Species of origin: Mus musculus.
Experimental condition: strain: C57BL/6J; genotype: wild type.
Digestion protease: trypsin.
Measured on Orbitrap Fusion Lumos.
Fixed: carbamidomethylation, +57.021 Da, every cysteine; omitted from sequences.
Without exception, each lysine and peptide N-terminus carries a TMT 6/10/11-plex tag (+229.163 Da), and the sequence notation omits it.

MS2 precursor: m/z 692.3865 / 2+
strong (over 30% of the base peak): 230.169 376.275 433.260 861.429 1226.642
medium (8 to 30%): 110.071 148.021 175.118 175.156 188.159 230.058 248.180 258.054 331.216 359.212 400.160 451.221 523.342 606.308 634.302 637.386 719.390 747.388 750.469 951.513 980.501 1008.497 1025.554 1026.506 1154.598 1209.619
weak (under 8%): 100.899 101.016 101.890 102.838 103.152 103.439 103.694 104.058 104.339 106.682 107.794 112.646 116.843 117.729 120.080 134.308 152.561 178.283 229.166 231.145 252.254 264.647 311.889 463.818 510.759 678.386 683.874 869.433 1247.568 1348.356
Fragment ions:
- y1, 376.28
- y2, 523.34
- y3, 637.39
- y4, 750.47
- y6, 1025.55
- b1, 359.21
- b3, 634.30
- b4, 747.39
- b5, 861.43
- b6, 1008.50
- y5-NH3, 951.51
- a1, 331.22
- a3, 606.31
- a4, 719.39
- a6, 980.50
- precursor-NH3^2+, 683.87
- imm(F), 120.08
- intact tag, 230.17
Candidate: EGW(+31.99)LNFK
Posterior probability: 0.90
Chemical formula: C59[13C]8H100N12[15N]2O17 | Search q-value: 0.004 | Protein: Acyl-coenzyme A synthetase ACSM2, mitochondrial (Acsm2, Q8K0L3) | Location: 189-195 | Organism: Mus musculus